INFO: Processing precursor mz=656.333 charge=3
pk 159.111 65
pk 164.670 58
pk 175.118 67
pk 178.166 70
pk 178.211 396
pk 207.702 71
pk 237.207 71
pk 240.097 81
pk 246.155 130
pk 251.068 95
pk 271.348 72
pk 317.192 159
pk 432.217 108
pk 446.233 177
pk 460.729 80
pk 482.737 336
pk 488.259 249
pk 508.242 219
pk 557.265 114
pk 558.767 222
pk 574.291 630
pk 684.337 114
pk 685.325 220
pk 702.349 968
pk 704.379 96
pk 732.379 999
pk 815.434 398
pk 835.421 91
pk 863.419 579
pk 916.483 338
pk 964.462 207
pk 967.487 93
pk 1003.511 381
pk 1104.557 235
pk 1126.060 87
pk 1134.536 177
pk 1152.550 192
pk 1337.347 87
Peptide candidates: {"RPYAPFMTSTLQQEAAR": 0.99}
Modified residues: none
Monoisotopic mass: 1965.9731 Da
Matched intensity: 80%
Bonds covered: 12 of 16
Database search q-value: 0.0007
From protein: DNA topoisomerase 1 (topA, A0R5D9)
Position in protein: 299-315
Residues the ladder does not order: R1-A4, P5-F6
Explained peaks: 175.118 is y1, 246.155 is y2, 317.192 is y3, 446.233 is y4, 574.291 is y5, 702.349 is y6, 815.434 is y7, 916.483 is y8, 1003.511 is y9, 1104.557 is y10, 488.259 is b4, 732.379 is b6, 863.419 is b7, 432.217 is b7^2+, 964.462 is b8, 482.737 is b8^2+, 1152.550 is b10, 557.265 is y5-NH3, 684.337 is y6-H2O, 685.325 is y6-NH3, 1134.536 is b10-H2O, 704.379 is a6, 835.421 is a7

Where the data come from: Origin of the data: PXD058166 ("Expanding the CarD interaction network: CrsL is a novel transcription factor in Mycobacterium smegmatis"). Biological source: Mycolicibacterium smegmatis. Recorded for this sample: material: cells; genotype: wild type (untagged); time: exponential phase (6 h); medium: Middlebrook 7H9 with 0.2% glycerol and 0.05% Tween 80; extract: anti-FLAG immunoprecipitation eluate. Protease: trypsin. Fragment spectra were generated by HCD and measured on Orbitrap Fusion Lumos.